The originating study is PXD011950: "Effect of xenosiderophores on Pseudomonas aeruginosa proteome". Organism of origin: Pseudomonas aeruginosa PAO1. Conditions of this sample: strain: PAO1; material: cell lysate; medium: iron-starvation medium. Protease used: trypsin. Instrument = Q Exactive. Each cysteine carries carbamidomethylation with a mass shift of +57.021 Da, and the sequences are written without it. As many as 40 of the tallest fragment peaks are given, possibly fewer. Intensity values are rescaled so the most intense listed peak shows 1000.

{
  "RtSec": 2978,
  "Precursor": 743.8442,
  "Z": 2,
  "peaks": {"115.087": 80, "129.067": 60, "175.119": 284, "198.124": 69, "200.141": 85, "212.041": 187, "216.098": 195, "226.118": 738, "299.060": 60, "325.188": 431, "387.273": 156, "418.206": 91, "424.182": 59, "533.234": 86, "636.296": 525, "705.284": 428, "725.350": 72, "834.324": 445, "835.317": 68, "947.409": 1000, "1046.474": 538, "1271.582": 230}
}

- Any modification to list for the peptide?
  No reportable modification.

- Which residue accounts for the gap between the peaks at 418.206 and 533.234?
  The difference is 115.028, which corresponds to aspartate (D), residue mass 115.027.

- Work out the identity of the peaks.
  175.12 [y1], 418.21 [y3], 533.23 [y4], 705.28 [y6], 834.32 [y7], 947.41 [y8], 1046.47 [y9], 1271.58 [y11], 636.30 [y11 2+], 216.10 [b2], 424.18 [b4-NH3], 198.12 [int PQ-CO], 226.12 [int PQ], 325.19 [int PQV]

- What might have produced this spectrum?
  * TNPQVIEGDDQDR	confident, 99%

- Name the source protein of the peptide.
  DUF1073 domain-containing protein (CAZ10_14775, A0A241XRZ4), residues 77 to 89; number of other genes with the same peptide: 1.